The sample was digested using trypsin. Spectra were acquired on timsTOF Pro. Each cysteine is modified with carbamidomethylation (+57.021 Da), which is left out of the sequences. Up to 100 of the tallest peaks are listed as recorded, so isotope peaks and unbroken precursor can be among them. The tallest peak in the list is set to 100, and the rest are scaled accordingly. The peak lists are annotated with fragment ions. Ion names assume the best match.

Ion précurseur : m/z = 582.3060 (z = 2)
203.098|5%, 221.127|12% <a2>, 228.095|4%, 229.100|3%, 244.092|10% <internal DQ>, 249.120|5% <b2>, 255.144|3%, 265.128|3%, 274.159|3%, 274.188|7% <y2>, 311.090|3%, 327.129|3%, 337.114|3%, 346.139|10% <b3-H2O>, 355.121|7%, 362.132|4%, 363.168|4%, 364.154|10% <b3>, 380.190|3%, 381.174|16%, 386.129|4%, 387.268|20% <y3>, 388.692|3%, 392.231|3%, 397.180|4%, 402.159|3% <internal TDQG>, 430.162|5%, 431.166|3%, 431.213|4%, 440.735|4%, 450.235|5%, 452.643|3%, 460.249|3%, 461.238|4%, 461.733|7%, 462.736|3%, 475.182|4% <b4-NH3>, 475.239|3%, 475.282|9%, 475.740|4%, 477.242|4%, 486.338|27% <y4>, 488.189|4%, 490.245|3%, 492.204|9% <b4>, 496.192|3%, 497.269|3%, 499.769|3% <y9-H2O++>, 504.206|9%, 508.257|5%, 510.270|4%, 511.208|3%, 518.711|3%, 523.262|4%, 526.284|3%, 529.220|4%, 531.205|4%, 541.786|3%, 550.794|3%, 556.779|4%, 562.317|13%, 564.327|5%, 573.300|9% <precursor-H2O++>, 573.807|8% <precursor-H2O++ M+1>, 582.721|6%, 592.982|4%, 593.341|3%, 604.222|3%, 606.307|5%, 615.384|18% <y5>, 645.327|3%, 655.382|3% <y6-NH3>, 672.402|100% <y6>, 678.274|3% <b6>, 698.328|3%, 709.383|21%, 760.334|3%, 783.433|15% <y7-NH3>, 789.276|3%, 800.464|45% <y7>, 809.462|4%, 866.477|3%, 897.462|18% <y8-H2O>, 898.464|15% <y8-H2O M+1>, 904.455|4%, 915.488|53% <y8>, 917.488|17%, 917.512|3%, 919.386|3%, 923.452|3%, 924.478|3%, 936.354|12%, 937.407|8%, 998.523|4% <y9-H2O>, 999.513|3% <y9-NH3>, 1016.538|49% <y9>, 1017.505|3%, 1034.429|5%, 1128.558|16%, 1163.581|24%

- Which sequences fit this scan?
  * FTDQGEVIVR (99%)

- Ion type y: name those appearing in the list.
  y2, y3, y4, y5, y6, y7, y8 and y9.

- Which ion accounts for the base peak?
  m/z: 672.402 | Ion: y6 | Description: the last 6 residues (GEVIVR), charge 1+

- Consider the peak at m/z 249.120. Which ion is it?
  At m/z 249.120: b2, corresponding to the first 2 residues (FT), charge 1+.

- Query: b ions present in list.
  b2, b3, b4 and b6.